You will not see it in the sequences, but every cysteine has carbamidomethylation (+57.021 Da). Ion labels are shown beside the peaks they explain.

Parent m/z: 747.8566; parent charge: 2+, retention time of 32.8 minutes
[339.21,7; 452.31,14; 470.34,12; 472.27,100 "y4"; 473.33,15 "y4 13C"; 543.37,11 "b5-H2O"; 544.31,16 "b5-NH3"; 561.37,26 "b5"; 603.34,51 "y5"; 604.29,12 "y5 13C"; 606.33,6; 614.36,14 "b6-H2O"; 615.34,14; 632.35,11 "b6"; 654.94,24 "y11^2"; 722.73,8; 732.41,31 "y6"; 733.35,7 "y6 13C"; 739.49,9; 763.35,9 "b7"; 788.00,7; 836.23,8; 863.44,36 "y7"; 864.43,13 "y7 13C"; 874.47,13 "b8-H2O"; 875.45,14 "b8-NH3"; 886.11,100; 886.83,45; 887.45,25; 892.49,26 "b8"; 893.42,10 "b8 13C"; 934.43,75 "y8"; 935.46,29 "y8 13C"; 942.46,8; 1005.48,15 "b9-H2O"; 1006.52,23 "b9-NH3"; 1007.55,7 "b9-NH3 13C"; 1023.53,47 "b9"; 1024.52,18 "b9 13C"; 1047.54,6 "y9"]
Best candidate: SVFNIAMEMPEAR
Confidence: firm
Modifications: none
Calculated monoisotopic mass: 1493.7007 Da
Precursor error: -1.4 ppm
Bonds covered: 7 of 12
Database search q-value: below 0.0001
Order not fixed by the main ion series: S1-V2, F3-N4, P10-R13

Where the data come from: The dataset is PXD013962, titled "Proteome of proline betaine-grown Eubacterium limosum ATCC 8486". The biological material was derived from Eubacterium limosum. Sample conditions: strain: ATCC 8486; material: cells; medium: defined medium with 50 mM proline betaine; treatment: growth substrate proline betaine. The peptides result from digestion with trypsin. The instrument in this experiment was Orbitrap Fusion. The fragment scans are low resolution (about ±0.5 m/z).